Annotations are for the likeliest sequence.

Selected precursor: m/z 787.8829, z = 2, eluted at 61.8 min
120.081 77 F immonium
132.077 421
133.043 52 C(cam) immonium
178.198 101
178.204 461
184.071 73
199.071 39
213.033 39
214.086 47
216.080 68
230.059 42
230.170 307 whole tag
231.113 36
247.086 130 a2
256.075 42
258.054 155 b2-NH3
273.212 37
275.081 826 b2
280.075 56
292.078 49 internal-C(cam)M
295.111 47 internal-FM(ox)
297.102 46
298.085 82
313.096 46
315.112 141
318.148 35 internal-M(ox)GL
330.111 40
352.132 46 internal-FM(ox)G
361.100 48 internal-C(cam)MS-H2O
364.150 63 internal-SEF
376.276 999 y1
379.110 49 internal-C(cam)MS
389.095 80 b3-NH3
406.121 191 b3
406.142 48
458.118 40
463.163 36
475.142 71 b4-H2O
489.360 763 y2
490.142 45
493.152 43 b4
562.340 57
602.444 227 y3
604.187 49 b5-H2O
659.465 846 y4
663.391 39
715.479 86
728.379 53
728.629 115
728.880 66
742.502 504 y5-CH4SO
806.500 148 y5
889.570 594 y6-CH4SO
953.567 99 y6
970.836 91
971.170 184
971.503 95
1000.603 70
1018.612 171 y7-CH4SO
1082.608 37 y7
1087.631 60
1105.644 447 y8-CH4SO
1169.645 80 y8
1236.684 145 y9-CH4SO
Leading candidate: NC(cam)MSEFM(ox)GLIK(tmt)
ID confidence: confident, 99%
Modified residues: carbamidomethylation on C2, oxidation on M7 and a TMT 6/10/11-plex tag on K11
Monoisotopic mass: 1573.7505 Da
Order not fixed by the main ion series: N1-C2

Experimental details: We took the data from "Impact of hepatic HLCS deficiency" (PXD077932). Organism: Mus musculus. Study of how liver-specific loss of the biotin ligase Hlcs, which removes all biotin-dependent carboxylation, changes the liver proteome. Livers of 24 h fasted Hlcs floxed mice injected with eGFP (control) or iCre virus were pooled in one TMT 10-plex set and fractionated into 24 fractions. Recorded for this sample: run type: fraction series; material: liver; genotype: Hlcs floxed; time: 24 h fasted; tmt mix: eGFP-injected control and iCre-injected Hlcs liver knockout; fraction: 13. Digestion: trypsin. Instrument: Orbitrap Fusion Lumos, HCD.